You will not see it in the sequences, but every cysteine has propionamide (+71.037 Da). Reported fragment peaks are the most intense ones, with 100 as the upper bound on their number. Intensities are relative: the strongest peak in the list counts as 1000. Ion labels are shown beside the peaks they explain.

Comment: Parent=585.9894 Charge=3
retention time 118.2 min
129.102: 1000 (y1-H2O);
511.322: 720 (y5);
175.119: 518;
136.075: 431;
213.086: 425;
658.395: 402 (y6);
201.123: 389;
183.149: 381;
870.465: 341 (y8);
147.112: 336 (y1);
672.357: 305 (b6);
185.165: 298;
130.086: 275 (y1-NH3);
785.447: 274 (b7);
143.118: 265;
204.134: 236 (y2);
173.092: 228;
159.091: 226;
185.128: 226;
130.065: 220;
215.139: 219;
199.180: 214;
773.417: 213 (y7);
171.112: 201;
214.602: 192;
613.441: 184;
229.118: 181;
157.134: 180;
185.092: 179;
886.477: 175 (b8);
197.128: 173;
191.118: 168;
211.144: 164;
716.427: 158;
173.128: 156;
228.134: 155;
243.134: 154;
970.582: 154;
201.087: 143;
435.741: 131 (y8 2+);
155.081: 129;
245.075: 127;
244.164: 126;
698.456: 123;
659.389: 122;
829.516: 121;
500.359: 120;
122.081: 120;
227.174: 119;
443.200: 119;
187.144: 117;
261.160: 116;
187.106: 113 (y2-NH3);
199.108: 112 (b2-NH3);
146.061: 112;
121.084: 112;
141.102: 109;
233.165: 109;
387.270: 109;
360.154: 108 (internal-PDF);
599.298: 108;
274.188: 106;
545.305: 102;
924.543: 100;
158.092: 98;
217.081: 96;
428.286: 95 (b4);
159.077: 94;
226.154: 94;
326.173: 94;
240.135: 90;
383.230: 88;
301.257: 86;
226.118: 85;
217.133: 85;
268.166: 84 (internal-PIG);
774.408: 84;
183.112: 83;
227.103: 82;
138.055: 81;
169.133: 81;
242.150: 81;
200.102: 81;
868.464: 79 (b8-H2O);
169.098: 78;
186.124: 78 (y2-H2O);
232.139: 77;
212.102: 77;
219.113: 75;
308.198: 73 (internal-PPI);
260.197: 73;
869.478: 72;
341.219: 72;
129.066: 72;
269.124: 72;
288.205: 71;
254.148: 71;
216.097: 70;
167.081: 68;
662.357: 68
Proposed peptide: KSIVDELTPDFPPIGK
Confidence in the match: 99%
Monoisotopic mass: 1754.9455 Da; Precursor error: +0.5 ppm; Intensity explained: 31%; Cleavage: one end was not made by the enzyme; Residues the ladder does not order: K1-V4, D5-E6, P12-I14

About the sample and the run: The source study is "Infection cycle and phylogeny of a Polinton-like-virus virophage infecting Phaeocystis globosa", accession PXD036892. Experimental condition: method: Q Exactive HF. The digest was prepared with trypsin. The fragments were produced by HCD.